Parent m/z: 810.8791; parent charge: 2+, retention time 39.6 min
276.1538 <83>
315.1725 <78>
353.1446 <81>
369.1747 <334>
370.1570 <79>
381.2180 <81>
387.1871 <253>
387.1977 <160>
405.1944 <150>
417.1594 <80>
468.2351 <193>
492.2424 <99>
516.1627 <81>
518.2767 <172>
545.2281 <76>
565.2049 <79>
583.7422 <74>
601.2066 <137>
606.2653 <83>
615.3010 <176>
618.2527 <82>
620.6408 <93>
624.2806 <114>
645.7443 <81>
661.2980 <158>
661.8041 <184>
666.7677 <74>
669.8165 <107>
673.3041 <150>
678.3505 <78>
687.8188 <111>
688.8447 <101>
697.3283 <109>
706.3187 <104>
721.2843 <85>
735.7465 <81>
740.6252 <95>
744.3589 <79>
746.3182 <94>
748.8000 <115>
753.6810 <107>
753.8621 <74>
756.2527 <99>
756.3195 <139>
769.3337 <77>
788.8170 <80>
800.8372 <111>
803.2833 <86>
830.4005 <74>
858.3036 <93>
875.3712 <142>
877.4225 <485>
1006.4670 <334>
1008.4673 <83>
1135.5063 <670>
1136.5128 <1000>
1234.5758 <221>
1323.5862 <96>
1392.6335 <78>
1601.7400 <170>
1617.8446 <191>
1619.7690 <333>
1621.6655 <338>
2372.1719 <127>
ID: DIASVEESNGTLEEK 99%
Elemental formula: C66H109N17O30
Matched intensity: 35%
Bonds covered: 9 of 14
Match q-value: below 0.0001
Source protein: tRNA (adenine(58)-N(1))-methyltransferase non-catalytic subunit TRM6 (TRMT6, Q2T9V5)
Protein positions: 281-295
Taxon: Bos taurus
Precursor neutral mass: 1619.744 Da
Stretches of unproven order: D1-I2, S8-T11, E14-K15
Explained peaks:
276.1538 <83> y2
315.1725 <78> unknown
353.1446 <81> unknown
369.1747 <334> b4-H2O
370.1570 <79> unknown
381.2180 <81> unknown
387.1871 <253> b4
387.1977 <160> unknown
405.1944 <150> y3
417.1594 <80> unknown
468.2351 <193> unknown
492.2424 <99> unknown
516.1627 <81> unknown
518.2767 <172> y4
545.2281 <76> unknown
565.2049 <79> unknown
583.7422 <74> unknown
601.2066 <137> unknown
606.2653 <83> unknown
615.3010 <176> b6
618.2527 <82> unknown
620.6408 <93> unknown
624.2806 <114> unknown
645.7443 <81> unknown
661.2980 <158> y12++
661.8041 <184> y12++ iso1
666.7677 <74> unknown
669.8165 <107> unknown
673.3041 <150> unknown
678.3505 <78> unknown
687.8188 <111> y13-H2O++
688.8447 <101> unknown
697.3283 <109> unknown
706.3187 <104> unknown
721.2843 <85> unknown
735.7465 <81> unknown
740.6252 <95> unknown
744.3589 <79> y14-H2O++
746.3182 <94> unknown
748.8000 <115> unknown
753.6810 <107> unknown
753.8621 <74> unknown
756.2527 <99> unknown
756.3195 <139> unknown
769.3337 <77> unknown
788.8170 <80> unknown
800.8372 <111> unknown
803.2833 <86> unknown
830.4005 <74> unknown
858.3036 <93> unknown
875.3712 <142> unknown
877.4225 <485> y8
1006.4670 <334> y9
1008.4673 <83> unknown
1135.5063 <670> y10
1136.5128 <1000> unknown
1234.5758 <221> y11
1323.5862 <96> unknown
1392.6335 <78> y13
1601.7400 <170> unknown
1617.8446 <191> unknown
1619.7690 <333> unknown
1621.6655 <338> unknown
2372.1719 <127> unknown

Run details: The sample was prepared from Bos taurus. Conditions of this sample: strain: Holstein (donor dams); material: pooled embryos; setting: developed in vivo; time: blastocyst. Protease for the digest: trypsin. Source instrument: timsTOF Pro.